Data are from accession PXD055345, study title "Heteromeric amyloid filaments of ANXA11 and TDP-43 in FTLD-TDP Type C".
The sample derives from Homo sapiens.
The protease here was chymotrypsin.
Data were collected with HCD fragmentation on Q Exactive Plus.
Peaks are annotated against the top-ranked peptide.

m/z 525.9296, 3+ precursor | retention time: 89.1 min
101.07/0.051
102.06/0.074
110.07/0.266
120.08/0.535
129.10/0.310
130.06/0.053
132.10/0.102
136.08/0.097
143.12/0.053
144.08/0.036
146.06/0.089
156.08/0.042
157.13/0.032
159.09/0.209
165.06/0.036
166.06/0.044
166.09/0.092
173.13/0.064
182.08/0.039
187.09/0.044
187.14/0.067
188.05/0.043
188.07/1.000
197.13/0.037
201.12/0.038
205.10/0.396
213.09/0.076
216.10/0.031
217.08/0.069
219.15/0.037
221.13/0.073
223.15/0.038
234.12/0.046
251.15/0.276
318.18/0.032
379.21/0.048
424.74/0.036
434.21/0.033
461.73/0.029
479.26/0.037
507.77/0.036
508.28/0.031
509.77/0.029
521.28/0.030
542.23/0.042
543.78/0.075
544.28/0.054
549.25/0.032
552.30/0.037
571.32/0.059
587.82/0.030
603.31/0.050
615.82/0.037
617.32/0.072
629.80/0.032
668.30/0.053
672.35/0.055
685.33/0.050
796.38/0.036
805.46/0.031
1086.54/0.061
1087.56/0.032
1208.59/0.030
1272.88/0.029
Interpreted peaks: 205.10 y(1) +W, 318.18 y(2) +L, 251.15 b(2) +LH, 379.21 b(3) +Q, 668.30 b(6) +SSD, 796.38 b(7) +K, 629.80 b(11)++, 187.09 y(1)-H2O, 223.15 a(2), 101.07 Q immonium, 102.06 E immonium, 110.07 H immonium, 120.08 F immonium, 159.09 W immonium
Peptide call: LHQSSDKFVSELW
Chance of being right: 99%
Competing matches: none close
Precursor error: -3.8 ppm
Explained intensity: 36%
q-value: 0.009
Species: Homo sapiens
Neutral mass: 1574.767 Da
Order taken from the database: L1-H2, S4-D6, F8-E11